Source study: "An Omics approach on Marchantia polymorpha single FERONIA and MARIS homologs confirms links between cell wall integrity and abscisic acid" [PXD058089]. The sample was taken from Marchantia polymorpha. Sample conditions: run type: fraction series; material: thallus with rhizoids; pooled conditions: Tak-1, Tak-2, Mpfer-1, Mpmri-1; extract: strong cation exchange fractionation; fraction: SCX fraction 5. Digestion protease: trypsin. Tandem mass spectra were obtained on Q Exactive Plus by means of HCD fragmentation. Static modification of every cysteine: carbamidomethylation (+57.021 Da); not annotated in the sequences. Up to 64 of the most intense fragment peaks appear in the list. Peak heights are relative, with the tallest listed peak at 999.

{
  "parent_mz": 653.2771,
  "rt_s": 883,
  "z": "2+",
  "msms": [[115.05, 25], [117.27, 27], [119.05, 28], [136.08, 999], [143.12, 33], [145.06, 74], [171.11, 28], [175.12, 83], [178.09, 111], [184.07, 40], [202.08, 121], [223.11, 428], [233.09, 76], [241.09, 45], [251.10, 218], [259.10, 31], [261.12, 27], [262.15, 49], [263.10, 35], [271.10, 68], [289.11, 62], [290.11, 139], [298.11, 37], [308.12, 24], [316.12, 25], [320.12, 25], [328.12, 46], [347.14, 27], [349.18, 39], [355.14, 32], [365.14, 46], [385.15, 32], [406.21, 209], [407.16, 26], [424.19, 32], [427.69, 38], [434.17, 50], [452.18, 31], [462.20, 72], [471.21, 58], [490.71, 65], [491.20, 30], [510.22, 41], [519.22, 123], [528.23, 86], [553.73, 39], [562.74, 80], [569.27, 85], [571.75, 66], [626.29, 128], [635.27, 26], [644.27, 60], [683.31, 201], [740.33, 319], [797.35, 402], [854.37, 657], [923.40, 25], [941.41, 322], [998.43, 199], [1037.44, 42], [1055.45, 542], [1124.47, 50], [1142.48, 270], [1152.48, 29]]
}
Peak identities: 115.05: int(GG), 136.08: Imm-Y, 145.06: int(SG), 175.12: y1, 184.07: int(SGG-H2O), 202.08: int(SGG), 223.11: a2, 233.09: b2-H2O, 251.10: b2, 259.10: int(GGSG), 262.15: y2, 289.11: int(SGGS), 290.11: b3-H2O, 308.12: b3, 347.14: b4-H2O, 349.18: y3, 365.14: b4, 406.21: y4, 427.69: y10 2+, 434.17: b5-H2O, 452.18: b5, 462.20: y11-H2O 2+, 471.21: y11 2+, 490.71: y12-H2O 2+, 491.20: y12-NH3 2+, 519.22: y13-H2O 2+, 528.23: y13 2+, 562.74: y14-H2O 2+, 569.27: y5, 571.75: y14 2+, 626.29: y6, 644.27: precursor-H2O 2+, 683.31: y7, 740.33: y8, 797.35: y9, 854.37: y10, 923.40: y11-H2O, 941.41: y11, 998.43: y12, 1037.44: y13-H2O, 1055.45: y13, 1124.47: y14-H2O, 1142.48: y14
Top hit: YSGGSGGGGGYGSSR, 99%
Elemental formula: C52H76N18O22
Share of listed intensity explained: 89%
Cleavages seen: 14 of 14
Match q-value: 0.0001
Precursor neutral mass: 1304.540 Da
Order not fixed by the main ion series: none